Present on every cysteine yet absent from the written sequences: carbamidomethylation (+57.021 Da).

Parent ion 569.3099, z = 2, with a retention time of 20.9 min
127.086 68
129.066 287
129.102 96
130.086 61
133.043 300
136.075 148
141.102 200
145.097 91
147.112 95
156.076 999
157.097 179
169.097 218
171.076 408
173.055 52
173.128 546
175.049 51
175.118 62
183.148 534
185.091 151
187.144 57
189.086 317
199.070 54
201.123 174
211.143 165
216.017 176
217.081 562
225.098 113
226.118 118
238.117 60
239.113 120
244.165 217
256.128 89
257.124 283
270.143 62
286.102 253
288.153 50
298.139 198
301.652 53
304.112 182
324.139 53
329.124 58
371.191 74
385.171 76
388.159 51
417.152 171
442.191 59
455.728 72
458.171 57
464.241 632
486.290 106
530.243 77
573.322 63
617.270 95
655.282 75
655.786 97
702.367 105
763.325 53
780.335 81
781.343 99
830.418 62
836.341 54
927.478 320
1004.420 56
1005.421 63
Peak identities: y1 at 147.11; y4 at 486.29; y5 at 573.32; y6 at 702.37; y7 at 830.42; y8 at 927.48; y8²⁺ at 464.24; b2 at 211.14; y1-H2O at 129.10; y1-NH3 at 130.09; y8-NH3²⁺ at 455.73; a2 at 183.15; int. PQES at 442.19
First choice: PLPQESPIEK (high)
Modifications: none | Chemical formula: C51H84N12O17 | Precursor mass error: -2.2 ppm | Matched intensity: 22% | Precursor neutral mass: 1136.605 Da

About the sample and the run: Derived from Mus musculus. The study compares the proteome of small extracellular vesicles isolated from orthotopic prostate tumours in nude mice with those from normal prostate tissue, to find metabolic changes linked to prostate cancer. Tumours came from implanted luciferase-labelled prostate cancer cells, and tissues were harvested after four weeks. Sample conditions: material: prostate tissue small extracellular vesicles; extract: ultracentrifugation with iodixanol density cushion. enzyme=trypsin. Instrument used: Q Exactive HF. Fragmentation used: HCD.